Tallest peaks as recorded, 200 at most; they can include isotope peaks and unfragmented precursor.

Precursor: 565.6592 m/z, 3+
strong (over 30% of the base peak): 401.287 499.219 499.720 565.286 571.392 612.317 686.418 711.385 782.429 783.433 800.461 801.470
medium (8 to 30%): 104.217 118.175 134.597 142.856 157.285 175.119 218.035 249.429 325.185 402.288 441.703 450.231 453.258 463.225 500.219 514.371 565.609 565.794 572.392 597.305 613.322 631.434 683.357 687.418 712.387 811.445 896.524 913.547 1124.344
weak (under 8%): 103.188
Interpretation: VPQVGMVAINDGILLR, 99%
Modifications: none
Elemental formula: C75H131N21O21S
Calculated monoisotopic mass: 1693.9549 Da
Mass error: +0.5 ppm
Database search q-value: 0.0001
Precursor neutral mass: 1693.956 Da
Residues whose order the peaks leave open: V1-Q3, V4-M6
Peaks accounted for:
y1: 175.119
b3: 325.185
y3: 401.287
y3 isotope: 402.288
y4: 514.371
y5: 571.392
y5 isotope: 572.392
b6: 612.317
b6 isotope: 613.322
y6: 686.418
y6 isotope: 687.418
b7: 711.385
b7 isotope: 712.387
b8: 782.429
b8 isotope: 783.433
y7: 800.461
y7 isotope: 801.470
y8-NH3: 896.524
y8: 913.547

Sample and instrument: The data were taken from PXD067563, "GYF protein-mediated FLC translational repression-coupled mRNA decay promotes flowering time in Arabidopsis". This one is from Arabidopsis thaliana. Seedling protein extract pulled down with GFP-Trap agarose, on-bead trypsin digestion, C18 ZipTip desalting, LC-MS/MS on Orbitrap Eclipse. The proteins underwent trypsin digestion. Run on Orbitrap Eclipse, fragmented with HCD.